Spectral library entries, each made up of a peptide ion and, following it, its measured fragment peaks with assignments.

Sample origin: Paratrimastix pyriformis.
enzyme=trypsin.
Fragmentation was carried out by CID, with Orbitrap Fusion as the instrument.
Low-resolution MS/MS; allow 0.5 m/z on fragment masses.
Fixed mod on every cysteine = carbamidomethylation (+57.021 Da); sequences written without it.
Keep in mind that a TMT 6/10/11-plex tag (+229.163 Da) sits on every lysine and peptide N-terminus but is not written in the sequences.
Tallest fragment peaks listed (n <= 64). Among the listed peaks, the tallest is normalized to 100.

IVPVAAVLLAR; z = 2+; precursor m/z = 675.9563
230.2 = 20
315.3 = 12 a1+
336.1 = 3
342.4 = 6
343.3 = 42 b1+
344.1 = 4
355.4 = 4
376.4 = 2
390.8 = 11
414.3 = 5 a2+
440.3 = 12
442.3 = 44 b2+
443.3 = 3 b2+ 13C
448.3 = 3
449.2 = 2
496.7 = 5
597.4 = 3
608.1 = 3
615.3 = 5
616.1 = 9
618.1 = 3
619.3 = 2
624.3 = 2
627.1 = 2
632.0 = 2
638.4 = 8 b4+
640.0 = 2
642.3 = 2 y6+
654.9 = 6
660.0 = 2
664.2 = 11
665.4 = 9
666.5 = 5
667.2 = 8
701.1 = 3
709.4 = 3 b5+
713.4 = 5 y7+
717.7 = 2
742.6 = 2
751.9 = 4
779.2 = 3
780.5 = 11 b6+
781.3 = 4 b6+ 13C
812.6 = 2 y8+
832.6 = 2
833.5 = 3
837.4 = 8
863.9 = 2
879.6 = 9 b7+
909.7 = 100 y9+
910.9 = 8
917.1 = 4
917.9 = 7
918.7 = 2
992.8 = 4 b8+
1008.7 = 37 y10+
1009.7 = 4 y10+ 13C
1105.7 = 3 b9+
1121.9 = 7
1176.9 = 6 b10+
1192.9 = 7
1193.8 = 6
1195.9 = 4
1196.9 = 8
Posterior probability: 0.99